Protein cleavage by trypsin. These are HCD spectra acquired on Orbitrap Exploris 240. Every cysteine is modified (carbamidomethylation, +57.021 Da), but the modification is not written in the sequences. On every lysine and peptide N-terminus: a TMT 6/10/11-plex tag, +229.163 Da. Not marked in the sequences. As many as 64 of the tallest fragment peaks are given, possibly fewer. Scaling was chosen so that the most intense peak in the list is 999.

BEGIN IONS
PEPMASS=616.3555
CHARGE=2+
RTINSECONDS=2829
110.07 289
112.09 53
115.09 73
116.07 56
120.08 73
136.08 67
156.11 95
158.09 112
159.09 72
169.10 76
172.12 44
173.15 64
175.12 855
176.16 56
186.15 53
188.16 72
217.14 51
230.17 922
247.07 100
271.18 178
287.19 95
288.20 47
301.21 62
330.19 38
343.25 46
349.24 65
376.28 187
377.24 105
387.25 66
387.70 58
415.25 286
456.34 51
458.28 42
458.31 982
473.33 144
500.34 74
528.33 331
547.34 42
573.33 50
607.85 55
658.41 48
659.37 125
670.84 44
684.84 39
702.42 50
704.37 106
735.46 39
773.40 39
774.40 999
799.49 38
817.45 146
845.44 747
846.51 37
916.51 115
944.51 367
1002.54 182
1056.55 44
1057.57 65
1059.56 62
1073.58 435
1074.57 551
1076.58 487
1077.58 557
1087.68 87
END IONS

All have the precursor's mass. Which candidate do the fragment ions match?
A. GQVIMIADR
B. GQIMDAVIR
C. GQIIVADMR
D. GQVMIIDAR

B, that is, GQIMDAVIR. b and y ions with a match: 5 for A, 13 for B, 7 for C and 5 for D.

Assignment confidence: 0.99
Marked peaks:
112.09	imm. R-NH3
158.09	y1-NH3+
175.12	y1+
230.17	tag ion
247.07	internal-MD
271.18	y2-NH3+
287.19	b1+
288.20	y2+
387.25	a2+
415.25	b2+
458.31	y4+
500.34	a3+
528.33	b3+
573.33	y5+
607.85	precursor-NH3++
659.37	b4+
704.37	y6+
774.40	b5+
817.45	y7+
845.44	b6+
916.51	a7+
944.51	b7+